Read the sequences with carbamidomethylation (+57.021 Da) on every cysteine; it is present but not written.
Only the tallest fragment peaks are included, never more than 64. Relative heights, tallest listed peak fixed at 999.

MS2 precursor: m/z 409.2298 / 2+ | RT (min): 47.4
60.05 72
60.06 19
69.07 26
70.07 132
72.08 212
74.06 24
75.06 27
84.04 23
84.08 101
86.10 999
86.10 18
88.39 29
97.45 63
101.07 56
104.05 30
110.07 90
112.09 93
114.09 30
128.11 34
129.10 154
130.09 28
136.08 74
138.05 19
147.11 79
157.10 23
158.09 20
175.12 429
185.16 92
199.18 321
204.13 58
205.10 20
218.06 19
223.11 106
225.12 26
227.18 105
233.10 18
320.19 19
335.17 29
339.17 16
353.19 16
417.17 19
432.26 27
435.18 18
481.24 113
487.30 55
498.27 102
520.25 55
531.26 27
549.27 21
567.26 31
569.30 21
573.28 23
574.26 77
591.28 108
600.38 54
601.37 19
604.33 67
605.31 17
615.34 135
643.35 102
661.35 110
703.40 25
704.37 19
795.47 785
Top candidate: IIAPPER and a sodium ion in place of a proton (+21.982 Da), position not fixed by the fragments
Est. probability: 90%
Annotation: y1 175.12 | y4 520.25 | y5 591.28 | y6 704.37 | b2 227.18 | b6 643.35 | y1-NH3 158.09 | y5-H2O 573.28 | y5-NH3 574.26 | a2 199.18 | a6 615.34 | int APPE[+21.9819] 417.17 | immonium P 70.07 | immonium L/I 86.10 | immonium R-NH3 112.09

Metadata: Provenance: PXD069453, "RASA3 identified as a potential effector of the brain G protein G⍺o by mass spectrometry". Sample from Mus musculus. Conditions of this sample: material: whole brain lysate immunoprecipitate; treatment: anti-Gαo IP, GTPγS; dose: 100 µM nucleotide; extract: gel plug in-gel tryptic digest. enzyme=trypsin. Acquired on Q Exactive Plus with HCD.